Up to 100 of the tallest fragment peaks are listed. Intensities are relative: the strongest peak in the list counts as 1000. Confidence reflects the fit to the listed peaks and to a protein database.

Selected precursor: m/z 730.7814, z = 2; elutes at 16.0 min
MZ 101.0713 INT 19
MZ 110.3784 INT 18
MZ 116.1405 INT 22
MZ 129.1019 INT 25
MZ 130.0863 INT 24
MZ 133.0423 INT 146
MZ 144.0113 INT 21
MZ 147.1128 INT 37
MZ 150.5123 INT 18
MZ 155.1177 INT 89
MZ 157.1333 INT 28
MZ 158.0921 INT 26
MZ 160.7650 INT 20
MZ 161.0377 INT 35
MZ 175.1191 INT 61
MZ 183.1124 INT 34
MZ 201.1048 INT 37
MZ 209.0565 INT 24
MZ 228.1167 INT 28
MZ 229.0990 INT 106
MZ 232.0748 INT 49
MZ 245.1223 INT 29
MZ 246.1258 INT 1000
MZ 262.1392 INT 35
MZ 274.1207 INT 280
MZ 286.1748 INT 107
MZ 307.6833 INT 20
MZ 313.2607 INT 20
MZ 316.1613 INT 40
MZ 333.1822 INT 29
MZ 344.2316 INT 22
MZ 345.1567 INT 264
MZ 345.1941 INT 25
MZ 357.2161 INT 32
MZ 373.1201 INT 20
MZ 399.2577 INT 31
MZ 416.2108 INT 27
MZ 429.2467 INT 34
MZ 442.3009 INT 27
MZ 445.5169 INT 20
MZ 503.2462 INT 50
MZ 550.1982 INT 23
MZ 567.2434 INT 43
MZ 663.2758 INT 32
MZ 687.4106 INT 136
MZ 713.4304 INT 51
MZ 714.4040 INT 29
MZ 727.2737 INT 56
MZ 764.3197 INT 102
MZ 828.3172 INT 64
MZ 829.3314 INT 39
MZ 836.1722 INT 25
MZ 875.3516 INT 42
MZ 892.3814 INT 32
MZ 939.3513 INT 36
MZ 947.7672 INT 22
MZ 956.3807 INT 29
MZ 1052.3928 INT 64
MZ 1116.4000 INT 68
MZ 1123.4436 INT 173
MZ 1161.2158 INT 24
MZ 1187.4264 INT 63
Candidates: {"C(cam)LAC(cam)QTC(cam)SM(ox)ADK": "99%"}
Formula: C54H93N17O22S4
Matched intensity: 64%
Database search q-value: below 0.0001
Stretches of unproven order: C1-L2, S8-M9
Labelled peaks:
immonium Q 101.0713
y(1)-H2O 129.1019
y(1)-NH3 130.0863
a(1) 133.0423
y(1) 147.1128
int AC(cam) 232.0748
a(2) 246.1258
y(2) 262.1392
b(2) 274.1207
y(3) 333.1822
b(3) 345.1567
y(4)-CH4SO 416.2108
y(5)-CH4SO 503.2462
y(9)-NH3++ 550.1982
y(5) 567.2434
y(6)-CH4SO 663.2758
y(6) 727.2737
y(7)-CH4SO 764.3197
y(7) 828.3172
y(8)-CH4SO 892.3814
y(8)-NH3 939.3513
y(8) 956.3807
y(9) 1116.4000
y(10)-CH4SO 1123.4436

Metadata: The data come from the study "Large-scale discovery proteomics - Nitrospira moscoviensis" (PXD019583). Source species: Nitrospira moscoviensis. Proteolysis was carried out with trypsin. Instrument: Q Exactive.